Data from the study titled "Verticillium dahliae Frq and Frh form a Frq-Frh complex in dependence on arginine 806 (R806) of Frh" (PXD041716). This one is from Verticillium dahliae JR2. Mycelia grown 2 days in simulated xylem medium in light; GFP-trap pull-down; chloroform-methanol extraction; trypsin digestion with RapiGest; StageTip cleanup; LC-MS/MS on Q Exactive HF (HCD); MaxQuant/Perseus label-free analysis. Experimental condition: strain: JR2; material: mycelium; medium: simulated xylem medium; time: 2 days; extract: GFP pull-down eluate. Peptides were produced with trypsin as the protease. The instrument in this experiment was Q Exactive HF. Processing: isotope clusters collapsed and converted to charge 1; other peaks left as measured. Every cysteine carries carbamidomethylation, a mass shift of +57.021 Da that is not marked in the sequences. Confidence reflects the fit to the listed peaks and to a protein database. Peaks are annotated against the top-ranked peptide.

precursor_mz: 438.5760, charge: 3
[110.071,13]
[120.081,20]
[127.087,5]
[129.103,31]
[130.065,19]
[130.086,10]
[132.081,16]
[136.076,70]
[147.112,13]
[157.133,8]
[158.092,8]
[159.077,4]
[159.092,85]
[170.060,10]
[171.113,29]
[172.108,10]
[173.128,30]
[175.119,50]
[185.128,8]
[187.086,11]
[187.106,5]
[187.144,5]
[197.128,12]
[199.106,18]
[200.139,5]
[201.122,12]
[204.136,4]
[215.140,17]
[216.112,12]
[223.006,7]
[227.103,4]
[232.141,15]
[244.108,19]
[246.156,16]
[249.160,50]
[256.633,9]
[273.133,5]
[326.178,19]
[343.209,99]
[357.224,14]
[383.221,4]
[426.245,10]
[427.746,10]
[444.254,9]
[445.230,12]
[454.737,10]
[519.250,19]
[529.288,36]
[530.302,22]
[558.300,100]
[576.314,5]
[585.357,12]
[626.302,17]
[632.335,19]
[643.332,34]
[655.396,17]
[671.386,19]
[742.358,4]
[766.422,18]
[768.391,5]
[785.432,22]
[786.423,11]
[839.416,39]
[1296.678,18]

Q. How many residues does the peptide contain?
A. The peptide is 11 residues long.

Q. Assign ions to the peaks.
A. 558.300 (b5), 343.209 (y3), 159.092 (immonium W), 175.119 (y1), 529.288 (y4), 643.332 (y5), 173.128 (internal-SI-CO), 785.432 (b7), 530.302 (a5), 671.386 (b6), 626.302 (y5-NH3), 246.156 (y2), 357.224 (b3), 201.122 (internal-SI), 426.245 (b4-H2O), 172.108 (y3^2), 444.254 (b4), 256.633 (y4-NH3^2), 158.092 (y1-NH3)

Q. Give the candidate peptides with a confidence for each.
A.
1) RSISNLNWPAR: near certain, 99%

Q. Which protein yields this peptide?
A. methylcrotonoyl-CoA carboxylase (BJF96_g7895, A0AA44WDG7), residues 340 to 350.